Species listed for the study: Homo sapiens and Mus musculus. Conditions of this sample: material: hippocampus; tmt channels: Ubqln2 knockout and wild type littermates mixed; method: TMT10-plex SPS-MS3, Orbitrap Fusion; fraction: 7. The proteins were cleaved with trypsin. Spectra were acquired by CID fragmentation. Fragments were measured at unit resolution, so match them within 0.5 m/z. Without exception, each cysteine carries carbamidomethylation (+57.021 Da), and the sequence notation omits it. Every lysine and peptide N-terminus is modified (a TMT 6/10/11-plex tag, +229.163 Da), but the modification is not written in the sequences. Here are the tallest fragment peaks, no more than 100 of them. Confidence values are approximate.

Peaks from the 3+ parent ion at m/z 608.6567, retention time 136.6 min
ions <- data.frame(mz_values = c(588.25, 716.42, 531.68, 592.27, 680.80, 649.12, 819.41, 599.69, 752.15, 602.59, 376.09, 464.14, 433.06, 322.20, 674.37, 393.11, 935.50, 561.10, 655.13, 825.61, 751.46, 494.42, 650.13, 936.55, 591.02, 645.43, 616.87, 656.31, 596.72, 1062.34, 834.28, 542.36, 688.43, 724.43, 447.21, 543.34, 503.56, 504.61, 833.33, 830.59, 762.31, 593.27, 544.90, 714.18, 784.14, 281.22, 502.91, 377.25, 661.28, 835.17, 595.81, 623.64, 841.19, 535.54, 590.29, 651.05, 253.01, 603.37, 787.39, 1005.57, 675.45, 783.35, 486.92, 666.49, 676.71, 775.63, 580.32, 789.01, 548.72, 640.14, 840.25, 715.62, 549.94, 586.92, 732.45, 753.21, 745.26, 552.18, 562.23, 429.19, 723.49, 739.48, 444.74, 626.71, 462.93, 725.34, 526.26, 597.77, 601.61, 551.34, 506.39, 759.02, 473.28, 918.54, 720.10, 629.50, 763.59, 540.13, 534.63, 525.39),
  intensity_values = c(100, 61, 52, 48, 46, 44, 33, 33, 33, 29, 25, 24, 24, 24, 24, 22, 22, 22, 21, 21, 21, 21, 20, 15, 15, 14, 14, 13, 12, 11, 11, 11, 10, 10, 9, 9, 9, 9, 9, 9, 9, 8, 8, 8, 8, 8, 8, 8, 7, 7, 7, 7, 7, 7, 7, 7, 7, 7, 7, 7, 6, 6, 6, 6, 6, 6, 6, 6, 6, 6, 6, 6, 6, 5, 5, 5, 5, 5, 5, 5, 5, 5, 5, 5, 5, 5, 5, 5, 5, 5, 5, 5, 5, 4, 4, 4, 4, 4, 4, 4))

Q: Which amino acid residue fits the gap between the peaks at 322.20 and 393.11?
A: Subtraction gives 70.91, which matches the residue mass of alanine (A) (71.04).

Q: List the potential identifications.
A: SMELESVGLGGAAAFR 99%

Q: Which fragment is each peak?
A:
y2: 322.20
y3: 393.11
y4: 464.14
y6: 592.27
y7: 649.12
y8: 762.31
y10: 918.54
b8: 1062.34
b8++: 531.68
b9++: 588.25
b10++: 616.87
b11++: 645.43
b12++: 680.80
b13++: 716.42
b14++: 752.15
b15++: 825.61
y3-NH3: 376.09
y4-NH3: 447.21
y9 or b5: 819.41
y3-NH3 13C: 377.25
y6 13C: 593.27
y7 13C: 650.13

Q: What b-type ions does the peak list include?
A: b8, b9, b10, b11, b12, b13, b14 and b15.